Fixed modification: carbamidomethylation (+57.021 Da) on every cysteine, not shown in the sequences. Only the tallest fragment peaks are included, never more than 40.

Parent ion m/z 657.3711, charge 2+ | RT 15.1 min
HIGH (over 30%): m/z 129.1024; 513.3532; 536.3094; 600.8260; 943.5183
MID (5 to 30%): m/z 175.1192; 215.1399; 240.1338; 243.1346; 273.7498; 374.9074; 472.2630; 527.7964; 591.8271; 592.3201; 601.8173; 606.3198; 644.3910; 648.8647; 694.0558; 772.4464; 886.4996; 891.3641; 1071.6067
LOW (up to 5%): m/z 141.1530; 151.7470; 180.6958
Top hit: IEKGNQMPLKR - very strong, 99%
Molecular formula: C56H100N18O16S | Matched intensity: 79% | From protein: Fasciculation and elongation protein zeta-1 (FEZ1, Q99689) | Organism: Homo sapiens | Observed mass: 1312.728 Da
Matched peaks: y1 at 175.1192, a2 at 215.1399, b2 at 243.1346, y8^2 at 472.2630, y4 at 513.3532, y9-NH3^2 at 527.7964, y9^2 at 536.3094, y10-H2O^2 at 591.8271, y10-NH3^2 at 592.3201, y10^2 at 600.8260, y5 at 644.3910, parent-NH3^2 at 648.8647, y6 at 772.4464, y7 at 886.4996, y8 at 943.5183, y9 at 1071.6067

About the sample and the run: The biological material was derived from Homo sapiens. The proteins underwent trypsin digestion. Fragmentation was done with HCD.